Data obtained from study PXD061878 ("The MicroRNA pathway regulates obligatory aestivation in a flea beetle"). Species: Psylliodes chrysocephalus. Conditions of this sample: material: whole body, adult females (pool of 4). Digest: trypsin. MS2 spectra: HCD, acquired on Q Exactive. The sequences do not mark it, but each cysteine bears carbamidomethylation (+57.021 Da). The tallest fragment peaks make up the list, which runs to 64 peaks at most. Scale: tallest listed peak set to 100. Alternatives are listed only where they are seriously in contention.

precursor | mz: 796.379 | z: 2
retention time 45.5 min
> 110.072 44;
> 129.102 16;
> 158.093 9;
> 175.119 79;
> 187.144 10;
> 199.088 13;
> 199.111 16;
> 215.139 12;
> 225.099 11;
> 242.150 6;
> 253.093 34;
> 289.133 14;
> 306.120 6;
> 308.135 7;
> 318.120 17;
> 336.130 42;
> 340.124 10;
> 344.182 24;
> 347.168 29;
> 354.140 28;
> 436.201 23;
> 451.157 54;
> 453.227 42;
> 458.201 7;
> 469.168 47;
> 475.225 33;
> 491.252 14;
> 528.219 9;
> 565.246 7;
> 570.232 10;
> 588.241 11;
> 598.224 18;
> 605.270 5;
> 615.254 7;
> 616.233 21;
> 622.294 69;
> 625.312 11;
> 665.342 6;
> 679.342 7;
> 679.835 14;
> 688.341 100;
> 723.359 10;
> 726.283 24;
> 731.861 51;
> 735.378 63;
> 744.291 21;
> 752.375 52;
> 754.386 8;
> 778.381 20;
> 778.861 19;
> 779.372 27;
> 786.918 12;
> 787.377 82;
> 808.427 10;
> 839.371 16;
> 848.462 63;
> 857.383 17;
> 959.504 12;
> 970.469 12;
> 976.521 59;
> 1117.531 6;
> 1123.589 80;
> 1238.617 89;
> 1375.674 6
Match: ESHDFQLLFQGDR
Chance of being right: 99%
Modified residues: none | Formula: C70H102N20O23 | Calculated monoisotopic mass: 1590.7427 Da | Intensity explained: 75% | Backbone bonds with an ion: 11 of 12 | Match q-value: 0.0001 | Protein: Ig-like domain-containing protein (PSYICH_LOCUS13317, A0A9P0D3B4) | Protein's organism: Psylliodes chrysocephalus | Precursor neutral mass: 1590.743 Da | Residues whose order the peaks leave open: G11-D12
Matched peaks: 688.341 is y11 2+ | 1238.617 is y10 | 787.377 is prec-H2O 2+ | 1123.589 is y9 | 175.119 is y1 | 622.294 is y5 | 735.378 is y6 | 848.462 is y7 | 976.521 is y8 | 451.157 is b4-H2O | 731.861 is y12 2+ | 469.168 is b4 | 110.072 is Imm-H | 336.130 is b3-H2O | 253.093 is internal HD | 475.225 is y4 | 347.168 is y3 | 354.140 is b3 | 726.283 is b6-H2O | 616.233 is b5 | 744.291 is b6 | 598.224 is b5-H2O | 857.383 is b7 | 839.371 is b7-H2O | 679.835 is y11-NH3 2+ | 970.469 is b8 | 225.099 is internal SH | 588.241 is a5 | 340.124 is internal SHD | 158.093 is y1-NH3 | 528.219 is internal HDFQ | 458.201 is y4-NH3 | 679.342 is y11-H2O 2+ | 1375.674 is y11 | 1117.531 is b9 | 242.150 is internal QL | 605.270 is y5-NH3